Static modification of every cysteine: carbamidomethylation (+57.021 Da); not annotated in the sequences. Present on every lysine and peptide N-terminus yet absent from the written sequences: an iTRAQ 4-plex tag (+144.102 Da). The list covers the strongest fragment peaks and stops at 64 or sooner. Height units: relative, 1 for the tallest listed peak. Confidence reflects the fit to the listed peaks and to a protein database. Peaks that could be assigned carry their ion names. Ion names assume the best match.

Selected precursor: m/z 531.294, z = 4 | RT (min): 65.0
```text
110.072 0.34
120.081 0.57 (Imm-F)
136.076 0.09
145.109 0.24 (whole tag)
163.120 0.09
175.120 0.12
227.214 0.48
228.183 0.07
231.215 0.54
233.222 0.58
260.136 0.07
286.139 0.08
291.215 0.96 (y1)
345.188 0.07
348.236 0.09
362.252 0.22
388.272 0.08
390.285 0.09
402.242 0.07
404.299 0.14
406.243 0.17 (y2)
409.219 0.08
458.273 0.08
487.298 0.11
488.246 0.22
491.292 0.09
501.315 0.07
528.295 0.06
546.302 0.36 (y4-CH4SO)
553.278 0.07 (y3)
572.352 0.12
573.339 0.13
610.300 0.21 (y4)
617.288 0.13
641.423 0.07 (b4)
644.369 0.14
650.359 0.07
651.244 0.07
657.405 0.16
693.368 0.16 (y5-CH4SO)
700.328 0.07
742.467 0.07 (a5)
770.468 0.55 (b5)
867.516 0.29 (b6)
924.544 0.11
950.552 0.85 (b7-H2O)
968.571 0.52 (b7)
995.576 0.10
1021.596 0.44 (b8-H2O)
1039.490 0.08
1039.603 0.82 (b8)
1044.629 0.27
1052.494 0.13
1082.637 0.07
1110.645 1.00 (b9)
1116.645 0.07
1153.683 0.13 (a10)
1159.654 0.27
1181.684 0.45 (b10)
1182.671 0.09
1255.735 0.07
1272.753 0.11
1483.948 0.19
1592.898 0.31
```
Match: RIINEPTAAALAFGM[+15.9949]DK
Probability correct: 0.99
Runners-up: -
Elemental formula: C88[13C]6H156N24[15N]2O27S
Theoretical neutral mass: 2121.1496 Da
Backbone bonds with an ion: 11 of 16
Neutral mass: 2121.147 Da
Probable second peptide in the scan: DLDETQLDALRDQVAK, charge 4, m/z 530.29; its peaks: 362.252 (y2) | 488.246 (b3) | 617.288 (b4) | 1044.629 (y8) | 1159.654 (y9)

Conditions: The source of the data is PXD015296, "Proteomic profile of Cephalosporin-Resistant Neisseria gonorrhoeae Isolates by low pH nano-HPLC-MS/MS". Species sampled: Neisseria gonorrhoeae. Sample details: material: cells; medium: GC agar; time: 20 h growth; extract: whole-cell lysate, tryptic peptides; itraq channels: reference strain ATCC 49226 (114) and three cephalosporin-resistant clinical isolates (115, 116, 117). Digestion: trypsin. Source instrument: Q Exactive.